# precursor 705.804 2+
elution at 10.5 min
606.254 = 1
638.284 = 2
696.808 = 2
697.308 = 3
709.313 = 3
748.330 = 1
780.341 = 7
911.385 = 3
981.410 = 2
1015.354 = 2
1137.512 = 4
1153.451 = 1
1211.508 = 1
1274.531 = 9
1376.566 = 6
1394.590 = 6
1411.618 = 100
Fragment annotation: {"p-H2O++": 696.808, "p-NH3++": 697.308, "y7+": 709.313, "y8+": 780.341, "y9+": 911.385}
Candidate: SIGNQMASSSSDAR, 60%

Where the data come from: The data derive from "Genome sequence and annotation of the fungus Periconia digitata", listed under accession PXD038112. Organism of origin: Periconia digitata. The sample: strain: Y3 (CNCM I-4278); material: mycelium. The peptides result from digestion with trypsin. The measurements were made on timsTOF Pro.